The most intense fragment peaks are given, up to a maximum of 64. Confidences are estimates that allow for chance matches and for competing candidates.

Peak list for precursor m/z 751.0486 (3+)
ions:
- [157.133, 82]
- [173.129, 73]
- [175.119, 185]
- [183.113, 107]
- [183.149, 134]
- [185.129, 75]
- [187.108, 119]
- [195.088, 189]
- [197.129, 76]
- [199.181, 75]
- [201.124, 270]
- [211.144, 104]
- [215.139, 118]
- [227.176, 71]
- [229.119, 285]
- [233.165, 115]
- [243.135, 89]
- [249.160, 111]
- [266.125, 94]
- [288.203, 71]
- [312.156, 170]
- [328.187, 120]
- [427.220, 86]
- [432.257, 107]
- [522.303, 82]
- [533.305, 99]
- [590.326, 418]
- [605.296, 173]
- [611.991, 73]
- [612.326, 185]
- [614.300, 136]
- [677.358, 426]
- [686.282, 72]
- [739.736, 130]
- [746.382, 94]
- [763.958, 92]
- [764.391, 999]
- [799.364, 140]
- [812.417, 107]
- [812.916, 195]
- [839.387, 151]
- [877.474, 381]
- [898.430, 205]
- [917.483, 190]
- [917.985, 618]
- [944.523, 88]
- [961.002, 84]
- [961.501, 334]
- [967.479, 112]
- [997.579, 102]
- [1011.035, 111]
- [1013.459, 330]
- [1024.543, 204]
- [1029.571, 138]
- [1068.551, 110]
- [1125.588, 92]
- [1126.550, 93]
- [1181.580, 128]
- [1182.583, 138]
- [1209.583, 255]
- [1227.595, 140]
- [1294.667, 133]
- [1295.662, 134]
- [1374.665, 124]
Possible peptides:
1. KEEC(nem)ALVDLTFLSSGTGTVR - firm
Chemical formula: C97H159N25O34S | Theoretical neutral mass: 2250.1202 Da | Error: +1.7 ppm | Bond coverage: 13 of 19 | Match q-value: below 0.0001 | Order taken from the database: K1-A5, G17-V19
What each peak is: 157.133 = internal AL-CO, 173.129 = internal LS-CO, 175.119 = y1, 183.113 = internal LS-H2O, 185.129 = internal AL, 197.129 = internal LT-H2O, 201.124 = internal LS, 215.139 = internal LT, 229.119 = internal DL, 328.187 = internal LVD, 432.257 = y4, 533.305 = y5, 590.326 = y6, 605.296 = b10-H2O^2, 614.300 = b10^2, 677.358 = y7, 686.282 = b5, 746.382 = y8-H2O, 764.391 = y8, 799.364 = b6, 877.474 = y9, 898.430 = b7, 1013.459 = b8, 1024.543 = y10, 1125.588 = y11, 1126.550 = b9, 1209.583 = b10-H2O, 1227.595 = b10, 1374.665 = b11

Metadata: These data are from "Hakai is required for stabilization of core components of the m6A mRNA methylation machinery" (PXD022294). Derived from Drosophila melanogaster. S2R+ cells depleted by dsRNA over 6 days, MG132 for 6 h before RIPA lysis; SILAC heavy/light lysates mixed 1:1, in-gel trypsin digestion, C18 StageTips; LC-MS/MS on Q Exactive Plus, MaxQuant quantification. Sample conditions: strain: S2R+; material: cells; genotype: control knockdown (lacZ dsRNA). Proteins were digested with trypsin. Peptides were fragmented with HCD and the spectra were recorded on Q Exactive Plus.